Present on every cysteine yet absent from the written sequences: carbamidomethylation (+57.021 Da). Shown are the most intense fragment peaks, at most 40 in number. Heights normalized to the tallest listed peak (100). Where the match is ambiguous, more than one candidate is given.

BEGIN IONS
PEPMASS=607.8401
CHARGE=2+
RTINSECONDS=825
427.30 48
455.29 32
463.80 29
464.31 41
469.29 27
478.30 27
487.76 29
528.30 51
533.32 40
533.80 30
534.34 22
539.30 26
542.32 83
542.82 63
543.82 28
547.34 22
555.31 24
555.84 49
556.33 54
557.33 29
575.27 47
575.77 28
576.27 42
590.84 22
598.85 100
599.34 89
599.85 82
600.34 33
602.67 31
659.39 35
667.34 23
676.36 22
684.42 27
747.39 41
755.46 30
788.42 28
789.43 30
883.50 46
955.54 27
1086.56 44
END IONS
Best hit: KANLEKAQAEL
Certainty: secure
Lower-ranked matches: n/a
Monoisotopic mass: 1213.6667 Da
Precursor error: -0.8 ppm
Source protein: ATP synthase F(1) complex subunit delta, mitochondrial (ATP5F1D, P30049)
Position in protein: 131-141
Protein's organism: Homo sapiens
Specificity: one end was not made by the enzyme
Fragment matches:
* 659.39 = y6+
* 788.42 = y7+ +E
* 1086.56 = y10+ +ANL
* 427.30 = b4+
* 556.33 = b5+ +E
* 684.42 = b6+ +K
* 755.46 = b7+ +A
* 883.50 = b8+ +Q
* 542.32 = b10++ +AE
* 539.30 = b5-NH3+
* 667.34 = b6-NH3+
* 598.85 = prec-H2O++

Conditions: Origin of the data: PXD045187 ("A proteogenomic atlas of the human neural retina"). In terms of species, the sample is from Homo sapiens. Experimental condition: material: neural retina; clinical group: healthy (no visual impairment). The digestion used chymotrypsin. What were the spectra measured on? timsTOF Pro 2. Fragment tolerance: 0.5 m/z.